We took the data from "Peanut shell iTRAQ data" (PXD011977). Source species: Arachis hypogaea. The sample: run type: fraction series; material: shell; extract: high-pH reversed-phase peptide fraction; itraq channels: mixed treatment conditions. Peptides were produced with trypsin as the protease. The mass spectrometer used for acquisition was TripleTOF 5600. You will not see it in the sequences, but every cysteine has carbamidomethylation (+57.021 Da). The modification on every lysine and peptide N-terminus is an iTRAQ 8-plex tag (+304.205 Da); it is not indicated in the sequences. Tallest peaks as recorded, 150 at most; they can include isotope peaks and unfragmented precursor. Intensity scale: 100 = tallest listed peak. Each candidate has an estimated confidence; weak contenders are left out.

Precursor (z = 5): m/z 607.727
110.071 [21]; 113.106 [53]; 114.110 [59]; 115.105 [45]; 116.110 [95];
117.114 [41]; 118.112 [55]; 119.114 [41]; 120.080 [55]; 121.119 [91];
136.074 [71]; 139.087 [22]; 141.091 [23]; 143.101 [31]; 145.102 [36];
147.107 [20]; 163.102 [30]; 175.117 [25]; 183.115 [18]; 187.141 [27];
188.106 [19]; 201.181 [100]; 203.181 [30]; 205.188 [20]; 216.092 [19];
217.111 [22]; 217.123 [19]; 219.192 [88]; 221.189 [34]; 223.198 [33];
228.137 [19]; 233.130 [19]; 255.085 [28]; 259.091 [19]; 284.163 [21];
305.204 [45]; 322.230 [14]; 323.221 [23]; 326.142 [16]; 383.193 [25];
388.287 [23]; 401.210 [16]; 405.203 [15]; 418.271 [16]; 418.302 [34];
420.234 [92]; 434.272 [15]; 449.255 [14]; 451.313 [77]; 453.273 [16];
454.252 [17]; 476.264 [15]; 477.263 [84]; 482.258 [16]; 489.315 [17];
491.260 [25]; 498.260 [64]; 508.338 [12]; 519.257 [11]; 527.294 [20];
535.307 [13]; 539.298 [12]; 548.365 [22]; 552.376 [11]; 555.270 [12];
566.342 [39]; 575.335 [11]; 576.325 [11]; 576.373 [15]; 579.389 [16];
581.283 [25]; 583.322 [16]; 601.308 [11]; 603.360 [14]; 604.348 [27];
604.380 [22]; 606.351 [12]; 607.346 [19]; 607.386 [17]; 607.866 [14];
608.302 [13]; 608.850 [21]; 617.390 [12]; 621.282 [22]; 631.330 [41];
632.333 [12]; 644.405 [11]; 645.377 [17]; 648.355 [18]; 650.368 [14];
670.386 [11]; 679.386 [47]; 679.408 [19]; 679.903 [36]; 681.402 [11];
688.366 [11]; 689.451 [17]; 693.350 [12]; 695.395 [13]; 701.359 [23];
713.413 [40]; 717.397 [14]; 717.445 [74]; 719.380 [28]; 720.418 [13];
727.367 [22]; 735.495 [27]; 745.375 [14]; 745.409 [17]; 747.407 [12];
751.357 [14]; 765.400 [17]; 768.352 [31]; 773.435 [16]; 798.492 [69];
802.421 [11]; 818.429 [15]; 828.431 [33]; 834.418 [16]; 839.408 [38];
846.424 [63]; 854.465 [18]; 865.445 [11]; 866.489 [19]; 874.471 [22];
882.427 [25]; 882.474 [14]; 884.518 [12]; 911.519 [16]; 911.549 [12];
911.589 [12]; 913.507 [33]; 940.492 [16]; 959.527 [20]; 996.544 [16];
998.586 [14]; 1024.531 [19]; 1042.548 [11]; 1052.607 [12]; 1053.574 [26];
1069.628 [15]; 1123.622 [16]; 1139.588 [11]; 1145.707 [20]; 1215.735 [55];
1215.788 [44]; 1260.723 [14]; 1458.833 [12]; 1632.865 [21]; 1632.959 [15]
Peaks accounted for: y1 +K 451.313, y2 +D 566.342, y3 +F 713.413, y4 +K 1145.707, y5 +D 1260.723, y6(2+) +P 679.408, y6(3+) 453.273, y7 +T 1458.833, y8(2+) +S 773.435, y10(2+) +DS 874.471, y10(3+) 583.322, b1 +N[+0.9840] 420.234, b2 +G 477.263, b4 +PG 631.330, b5 +N 745.375, b6 +T 846.424, b7 +L 959.527, y3-H2O 695.395, y6-H2O(2+) 670.386, b5-H2O 727.367, b6-H2O 828.431, b8-H2O 1042.548, a6 818.429, reporter ion 113.106, reporter ion 114.110, reporter ion 115.105, reporter ion 116.110, reporter ion 117.114, reporter ion 118.112, reporter ion 119.114, reporter ion 121.119, b4 13C 632.333
Putative peptide: N[+0.9840]GPGNTLTNLDSSTPDKFDK - secure, 99%
Modified residues: deamidation on N1 | Formula: C110[13C]21H212N33[15N]3O45 | Calculated monoisotopic mass: 3033.6023 Da | Explained intensity: 31% | Bond coverage: 15 of 19 | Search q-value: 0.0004 | Protein: Peroxidase (Ahy_A04g020871, A0A445DIR8) | Residues: 245-264 | Species: Arachis hypogaea